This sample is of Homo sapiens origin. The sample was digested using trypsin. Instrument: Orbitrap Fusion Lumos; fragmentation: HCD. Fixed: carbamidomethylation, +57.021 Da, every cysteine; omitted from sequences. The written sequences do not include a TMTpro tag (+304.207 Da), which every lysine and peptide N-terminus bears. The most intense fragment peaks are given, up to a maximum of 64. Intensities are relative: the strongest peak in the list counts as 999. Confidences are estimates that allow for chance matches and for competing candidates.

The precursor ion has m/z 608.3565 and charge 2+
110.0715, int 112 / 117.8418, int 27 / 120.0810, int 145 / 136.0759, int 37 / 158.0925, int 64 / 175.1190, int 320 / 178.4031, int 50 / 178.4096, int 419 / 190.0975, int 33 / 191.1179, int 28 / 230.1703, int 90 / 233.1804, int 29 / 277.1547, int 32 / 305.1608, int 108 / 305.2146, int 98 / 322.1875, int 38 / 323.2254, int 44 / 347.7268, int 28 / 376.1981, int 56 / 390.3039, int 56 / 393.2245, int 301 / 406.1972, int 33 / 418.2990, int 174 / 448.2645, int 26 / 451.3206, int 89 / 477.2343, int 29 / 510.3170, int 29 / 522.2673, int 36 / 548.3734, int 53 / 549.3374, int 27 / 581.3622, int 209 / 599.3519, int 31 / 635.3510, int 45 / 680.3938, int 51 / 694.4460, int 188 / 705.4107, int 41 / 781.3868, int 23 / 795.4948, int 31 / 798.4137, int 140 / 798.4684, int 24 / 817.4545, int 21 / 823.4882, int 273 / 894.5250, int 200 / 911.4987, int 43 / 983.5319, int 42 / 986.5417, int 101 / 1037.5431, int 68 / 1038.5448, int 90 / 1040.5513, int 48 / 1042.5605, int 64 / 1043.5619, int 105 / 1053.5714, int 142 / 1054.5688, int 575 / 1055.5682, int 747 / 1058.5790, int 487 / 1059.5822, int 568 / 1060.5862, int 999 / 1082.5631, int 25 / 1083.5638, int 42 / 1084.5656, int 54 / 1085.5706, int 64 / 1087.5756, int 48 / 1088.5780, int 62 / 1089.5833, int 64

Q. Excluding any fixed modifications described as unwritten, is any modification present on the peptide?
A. No reportable modification.

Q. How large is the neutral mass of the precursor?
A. Computed: 1214.698 Da. Method: (m/z − 1.00728) × 2.

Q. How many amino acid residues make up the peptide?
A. Residues: 7.

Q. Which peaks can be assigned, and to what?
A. 120.0810 = imm(F), 136.0759 = imm(Y), 158.0925 = y1-NH3+, 175.1190 = y1+, 305.1608 = y2-NH3+, 305.2146 = cleaved tag, 322.1875 = y2+, 376.1981 = y3-NH3+, 390.3039 = a1+, 393.2245 = y3+, 406.1972 = internal YLE, 418.2990 = b1+, 477.2343 = internal YLEA, 522.2673 = y4+, 581.3622 = b2+, 599.3519 = precursor-H2O++, 635.3510 = y5+, 694.4460 = b3+, 781.3868 = y6-NH3+, 795.4948 = a4+, 798.4137 = y6+, 823.4882 = b4+, 894.5250 = b5+

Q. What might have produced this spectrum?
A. LYLEAFR 99%

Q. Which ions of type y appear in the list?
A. y1, y2, y3, y4, y5 and y6.

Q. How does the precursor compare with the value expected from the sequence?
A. Calculated m/z 608.3565 implies an error of 0.0 ppm.

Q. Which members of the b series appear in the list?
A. b1, b2, b3, b4 and b5.